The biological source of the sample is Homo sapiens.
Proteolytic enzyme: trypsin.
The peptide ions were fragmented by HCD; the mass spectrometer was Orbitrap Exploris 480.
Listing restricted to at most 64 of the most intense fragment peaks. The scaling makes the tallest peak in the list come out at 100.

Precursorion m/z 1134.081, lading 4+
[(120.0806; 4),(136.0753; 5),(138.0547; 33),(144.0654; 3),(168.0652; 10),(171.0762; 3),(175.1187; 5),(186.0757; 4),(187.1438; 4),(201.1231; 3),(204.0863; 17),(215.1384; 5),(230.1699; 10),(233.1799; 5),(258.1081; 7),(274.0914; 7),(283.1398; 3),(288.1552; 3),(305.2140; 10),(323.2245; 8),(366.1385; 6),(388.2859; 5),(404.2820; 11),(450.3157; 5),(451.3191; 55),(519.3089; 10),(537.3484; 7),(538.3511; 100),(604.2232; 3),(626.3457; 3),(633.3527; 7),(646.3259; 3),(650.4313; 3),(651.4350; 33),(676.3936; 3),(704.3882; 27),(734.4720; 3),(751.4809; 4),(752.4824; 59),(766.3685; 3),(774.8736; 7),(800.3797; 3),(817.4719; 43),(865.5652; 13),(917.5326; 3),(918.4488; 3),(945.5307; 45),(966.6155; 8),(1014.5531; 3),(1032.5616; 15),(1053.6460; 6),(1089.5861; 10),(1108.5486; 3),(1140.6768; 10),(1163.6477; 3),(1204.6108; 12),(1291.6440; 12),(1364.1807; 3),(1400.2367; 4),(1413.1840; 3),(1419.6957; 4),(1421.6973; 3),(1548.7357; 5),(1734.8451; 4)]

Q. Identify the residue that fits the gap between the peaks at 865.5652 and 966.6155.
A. It works out to 101.0503, which fits threonine (T) (residue mass 101.0477).

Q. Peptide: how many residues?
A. Residue count: 34.

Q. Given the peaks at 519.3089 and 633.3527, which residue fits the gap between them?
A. With a residue mass of 114.0429, asparagine (N) matches the gap of 114.0438.

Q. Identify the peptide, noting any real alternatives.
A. [TMTpro]-VDNALQSGN[Deamidated]SQESVTEQDSK[TMTpro]DSTYSLSSTLTLSK[TMTpro], 99%

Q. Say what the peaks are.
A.
- 538.35: y2
- 752.48: y4
- 451.32: y1
- 945.53: b6
- 817.47: b5
- 651.44: y3
- 704.39: b4
- 1032.56: b7
- 865.57: y5
- 1204.61: b9
- 1291.64: b10
- 404.28: b1
- 519.31: b2
- 305.21: whole tag
- 1140.68: y8
- 1089.59: b8
- 966.62: y6
- 258.11: int(QE)
- 633.35: b3
- 1053.65: y7
- 1548.74: b12
- 136.08: immonium Y
- 215.14: int(TL)
- 1419.70: b11
- 1400.24: y20^2+
- 1734.85: b14
- 187.14: int(TL-CO)
- 1413.18: b21-NH3^2+
- 1364.18: b20^2+
- 1014.55: b7-H2O
- 201.12: int(VT)
- 1421.70: b21^2+
- 734.47: y4-H2O
- 917.53: a6
- 1163.65: y16^2+
- 676.39: a4
- 288.16: int(SVT)